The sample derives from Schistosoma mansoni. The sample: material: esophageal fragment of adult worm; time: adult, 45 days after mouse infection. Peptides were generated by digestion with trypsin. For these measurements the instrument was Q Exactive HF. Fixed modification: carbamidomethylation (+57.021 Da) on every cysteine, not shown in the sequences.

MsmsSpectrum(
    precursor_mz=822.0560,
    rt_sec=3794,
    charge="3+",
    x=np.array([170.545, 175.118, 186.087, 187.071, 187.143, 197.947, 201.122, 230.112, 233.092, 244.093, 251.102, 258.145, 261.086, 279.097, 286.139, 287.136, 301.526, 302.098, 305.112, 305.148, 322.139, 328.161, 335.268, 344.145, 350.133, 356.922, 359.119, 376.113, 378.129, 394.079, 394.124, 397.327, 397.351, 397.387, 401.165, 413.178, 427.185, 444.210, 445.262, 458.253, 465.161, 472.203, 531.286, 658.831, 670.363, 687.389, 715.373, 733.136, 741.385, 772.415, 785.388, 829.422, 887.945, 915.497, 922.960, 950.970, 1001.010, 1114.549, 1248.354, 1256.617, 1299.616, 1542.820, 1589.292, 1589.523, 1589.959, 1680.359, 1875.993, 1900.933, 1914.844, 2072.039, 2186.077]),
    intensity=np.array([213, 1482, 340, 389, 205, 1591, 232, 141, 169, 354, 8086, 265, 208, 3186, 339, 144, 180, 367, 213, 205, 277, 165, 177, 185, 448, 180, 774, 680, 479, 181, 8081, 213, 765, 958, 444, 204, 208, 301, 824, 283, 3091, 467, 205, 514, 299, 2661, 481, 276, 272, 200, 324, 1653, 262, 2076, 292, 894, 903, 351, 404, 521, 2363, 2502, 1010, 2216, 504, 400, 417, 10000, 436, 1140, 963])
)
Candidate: DYDAVGADDIIGQTDIDLENRR, 99%
Mods: none
Monoisotopic mass: 2463.1514 Da
Mass error: -2.1 ppm
Matched intensity: 76%
Backbone bonds with an ion: 12 of 21
Fragment assignments:
mz,ion
175.118,y1
445.262,y3
687.389,y5
915.497,y7
458.253,y7 2+
658.831,y11 2+
715.373,y12 2+
1542.820,y13
829.422,y14 2+
1900.933,y17
950.970,y17 2+
2186.077,y20
279.097,b2
394.124,b3
465.161,b4
670.363,y5-NH3
785.388,y6-NH3
1114.549,y9-NH3
1299.616,y11-NH3
261.086,b2-H2O
376.113,b3-H2O
251.102,a2
186.087,GQ internal
187.071,DA internal
230.112,QT internal
244.093,EN internal
286.139,DAV internal
287.136,GQT internal
302.098,ADD internal
344.145,DDI internal
350.133,YDA internal
359.119,GADD internal
472.203,DLEN internal